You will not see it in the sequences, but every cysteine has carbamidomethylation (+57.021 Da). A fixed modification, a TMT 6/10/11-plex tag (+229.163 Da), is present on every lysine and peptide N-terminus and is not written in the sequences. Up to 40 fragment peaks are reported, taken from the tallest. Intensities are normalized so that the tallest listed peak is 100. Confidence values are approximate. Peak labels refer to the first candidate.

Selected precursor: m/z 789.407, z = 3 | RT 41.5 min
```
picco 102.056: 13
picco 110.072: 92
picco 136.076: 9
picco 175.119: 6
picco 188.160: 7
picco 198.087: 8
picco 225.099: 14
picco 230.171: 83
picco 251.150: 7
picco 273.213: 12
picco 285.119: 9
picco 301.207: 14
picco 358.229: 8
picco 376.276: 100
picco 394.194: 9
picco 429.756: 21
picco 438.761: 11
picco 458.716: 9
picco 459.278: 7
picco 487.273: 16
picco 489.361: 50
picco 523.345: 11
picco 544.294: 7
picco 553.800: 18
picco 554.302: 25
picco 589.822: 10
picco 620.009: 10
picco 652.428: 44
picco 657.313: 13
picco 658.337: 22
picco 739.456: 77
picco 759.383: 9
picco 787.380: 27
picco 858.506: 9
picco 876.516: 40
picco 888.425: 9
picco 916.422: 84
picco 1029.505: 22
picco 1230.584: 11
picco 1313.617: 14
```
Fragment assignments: 376.276 is y1 | 489.361 is y2 | 652.428 is y3 | 739.456 is y4 | 876.516 is y5 | 438.761 is y5++ | 301.207 is b1 | 358.229 is b2 | 487.273 is b3 | 544.294 is b4 | 658.337 is b5 | 787.380 is b6 | 916.422 is b7 | 1029.505 is b8 | 1230.584 is b10 | 858.506 is y5-H2O | 429.756 is y5-H2O++ | 1313.617 is b11-CH4SO | 273.213 is a1 | 459.278 is a3 | 759.383 is a6 | 888.425 is a7 | 225.099 is HS internal | 251.150 is IH internal | 102.056 is Imm-E | 110.072 is Imm-H | 136.076 is Imm-Y | 230.171 is whole tag
Sequence: AGEGNEEISNM[Oxidation]IHSYIK
Estimated probability: 99%
Not ruled out: none
Mods: oxidation on M11 | Formula: C96[13C]8H166N24[15N]2O34S | Theoretical neutral mass: 2365.1990 Da | Share of listed intensity explained: 86% | Cleavages seen: 14 of 16 | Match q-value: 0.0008 | Protein match: Kinesin-like protein KIF21A (Kif21a, Q9QXL2) | Species: Mus musculus | Observed mass: 2365.199 Da | Order not fixed by the main ion series: S9-N10, M11-I12

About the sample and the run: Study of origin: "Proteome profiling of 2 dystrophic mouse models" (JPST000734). Taxonomy: Mus musculus. Experimental condition: strain: C57BL/6 background; material: tibialis anterior muscle; health: mixed: healthy and Duchenne muscular dystrophy models; time: 16 weeks of age; multiplexed genotypes: wild type, mdx, mdx52 (3 mice each); fraction: IEF fraction 69. Protease used: trypsin. Instrument: Q Exactive; fragmentation: HCD.